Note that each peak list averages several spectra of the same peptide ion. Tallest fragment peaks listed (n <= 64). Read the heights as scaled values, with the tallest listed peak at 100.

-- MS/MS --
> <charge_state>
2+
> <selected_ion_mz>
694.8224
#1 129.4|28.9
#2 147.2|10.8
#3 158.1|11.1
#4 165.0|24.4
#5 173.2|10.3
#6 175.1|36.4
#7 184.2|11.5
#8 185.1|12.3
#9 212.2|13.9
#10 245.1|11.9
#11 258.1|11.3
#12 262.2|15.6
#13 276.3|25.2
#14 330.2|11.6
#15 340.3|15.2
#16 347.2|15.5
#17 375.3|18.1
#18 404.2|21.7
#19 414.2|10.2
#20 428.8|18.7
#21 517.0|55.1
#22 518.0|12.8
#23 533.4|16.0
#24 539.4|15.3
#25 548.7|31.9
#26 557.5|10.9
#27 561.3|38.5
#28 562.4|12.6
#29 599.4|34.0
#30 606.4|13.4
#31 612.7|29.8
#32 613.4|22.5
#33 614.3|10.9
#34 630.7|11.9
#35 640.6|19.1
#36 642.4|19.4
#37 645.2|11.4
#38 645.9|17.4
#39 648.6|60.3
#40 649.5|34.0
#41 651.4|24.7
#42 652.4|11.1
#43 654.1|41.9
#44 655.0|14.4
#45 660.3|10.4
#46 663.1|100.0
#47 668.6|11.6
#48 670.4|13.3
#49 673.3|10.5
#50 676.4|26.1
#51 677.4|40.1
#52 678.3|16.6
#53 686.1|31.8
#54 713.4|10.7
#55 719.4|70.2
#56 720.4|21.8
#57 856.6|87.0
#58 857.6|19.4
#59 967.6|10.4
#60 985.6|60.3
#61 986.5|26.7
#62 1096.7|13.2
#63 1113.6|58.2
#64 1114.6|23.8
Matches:
  M[+15.9949]QQEHASWLSR | very strong, 99%
Formula: C58H89N19O19S | Order taken from the database: M1-Q2
Annotated peaks:
| m/z | ion |
|---|---|
| 158.1 | y1-NH3 |
| 175.1 | y1 |
| 258.1 | b2-H2O |
| 262.2 | y2 |
| 276.3 | b2 |
| 375.3 | y3 |
| 404.2 | b3 |
| 428.8 | y7(2+) |
| 533.4 | b4 |
| 557.5 | y9(2+) |
| 561.3 | y4 |
| 562.4 | y4 iso1 |
| 648.6 | y5 |
| 649.5 | y5 iso1 |
| 670.4 | b5 |
| 686.1 | precursor-H2O(2+) |
| 719.4 | y6 |
| 720.4 | y6 iso1 |
| 856.6 | y7 |
| 857.6 | y7 iso1 |
| 967.6 | y8-H2O |
| 985.6 | y8 |
| 986.5 | y8 iso1 |
| 1113.6 | y9 |
| 1114.6 | y9 iso1 |

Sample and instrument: This one is from Zea mays. Method used for fragmentation: HCD. Low-resolution MS/MS; allow 0.5 m/z on fragment masses.